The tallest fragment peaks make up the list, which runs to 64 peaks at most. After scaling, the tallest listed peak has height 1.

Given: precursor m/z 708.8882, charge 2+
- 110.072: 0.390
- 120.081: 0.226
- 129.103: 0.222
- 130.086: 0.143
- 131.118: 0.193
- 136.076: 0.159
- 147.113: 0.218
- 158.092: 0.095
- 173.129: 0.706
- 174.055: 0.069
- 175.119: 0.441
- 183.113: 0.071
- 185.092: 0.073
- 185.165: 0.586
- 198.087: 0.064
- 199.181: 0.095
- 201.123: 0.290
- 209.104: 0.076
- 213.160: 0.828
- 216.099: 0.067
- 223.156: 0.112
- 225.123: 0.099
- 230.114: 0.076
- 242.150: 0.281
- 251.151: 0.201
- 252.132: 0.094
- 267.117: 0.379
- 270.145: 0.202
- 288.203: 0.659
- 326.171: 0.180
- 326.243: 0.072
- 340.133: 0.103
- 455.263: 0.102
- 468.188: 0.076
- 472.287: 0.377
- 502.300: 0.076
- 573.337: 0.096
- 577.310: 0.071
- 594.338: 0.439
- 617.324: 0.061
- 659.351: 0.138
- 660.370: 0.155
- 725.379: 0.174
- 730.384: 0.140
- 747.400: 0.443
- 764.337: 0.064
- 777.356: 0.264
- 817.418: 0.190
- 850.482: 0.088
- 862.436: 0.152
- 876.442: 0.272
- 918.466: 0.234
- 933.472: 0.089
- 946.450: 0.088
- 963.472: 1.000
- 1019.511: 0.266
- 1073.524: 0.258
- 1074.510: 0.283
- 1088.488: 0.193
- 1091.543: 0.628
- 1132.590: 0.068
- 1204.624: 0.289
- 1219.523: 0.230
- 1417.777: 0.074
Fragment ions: 158.092: y1-NH3 | 173.129: LS-CO internal | 175.119: y1 | 183.113: LS-H2O internal | 185.165: a2 | 198.087: QS-H2O internal | 201.123: LS internal | 213.160: b2 | 216.099: QS internal | 242.150: IQ internal | 326.243: b3 | 455.263: y4-NH3 | 472.287: y4 | 573.337: y5 | 659.351: y12^2 | 660.370: y6 | 747.400: y7 | 876.442: y8 | 946.450: y9-NH3 | 963.472: y9 | 1073.524: y10-H2O | 1074.510: y10-NH3 | 1091.543: y10 | 1204.624: y11
First choice: VLIQSESSTPLSR (0.99)
PTMs: none; Formula: C60H105N17O22; Precursor error: -0.1 ppm; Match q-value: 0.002; Neutral mass: 1415.762 Da

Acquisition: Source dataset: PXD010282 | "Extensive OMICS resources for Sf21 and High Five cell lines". The study covers Spodoptera frugiperda and Trichoplusia ni. Digestion was done with trypsin. Peaks come from MaxQuant's processed lists, in which most multiply charged fragments are given as 1+.